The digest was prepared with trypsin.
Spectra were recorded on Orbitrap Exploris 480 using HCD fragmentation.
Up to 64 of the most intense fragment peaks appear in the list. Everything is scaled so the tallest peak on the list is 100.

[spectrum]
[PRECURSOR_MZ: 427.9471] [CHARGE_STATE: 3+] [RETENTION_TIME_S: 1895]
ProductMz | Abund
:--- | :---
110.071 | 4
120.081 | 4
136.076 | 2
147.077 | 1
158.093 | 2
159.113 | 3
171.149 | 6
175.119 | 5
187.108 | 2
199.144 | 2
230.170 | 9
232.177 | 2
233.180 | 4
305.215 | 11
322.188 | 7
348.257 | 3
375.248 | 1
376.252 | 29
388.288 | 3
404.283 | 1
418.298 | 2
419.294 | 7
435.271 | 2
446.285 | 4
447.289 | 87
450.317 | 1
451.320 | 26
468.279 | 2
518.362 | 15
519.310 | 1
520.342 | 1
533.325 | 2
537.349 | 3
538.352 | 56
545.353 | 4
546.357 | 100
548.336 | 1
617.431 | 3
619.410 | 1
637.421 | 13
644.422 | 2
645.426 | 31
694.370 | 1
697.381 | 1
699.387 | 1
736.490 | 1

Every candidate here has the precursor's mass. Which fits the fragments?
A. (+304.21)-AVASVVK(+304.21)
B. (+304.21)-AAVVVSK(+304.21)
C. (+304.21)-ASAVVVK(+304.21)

Choice B ((+304.21)-AAVVVSK(+304.21)). The matched b and y ions number 4 for A, 8 for B and 2 for C.

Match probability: 98%
Fragment assignments: 159.113 (int. VS-CO), 171.149 (int. VV-CO), 187.108 (int. VS), 199.144 (int. VV), 305.215 (intact tag), 348.257 (a1), 376.252 (b1), 419.294 (a2), 447.289 (b2), 451.320 (y1), 518.362 (a3), 520.342 (y2-H2O), 538.352 (y2), 546.357 (b3), 617.431 (a4), 619.410 (y3-H2O), 637.421 (y3), 645.426 (b4), 736.490 (y4)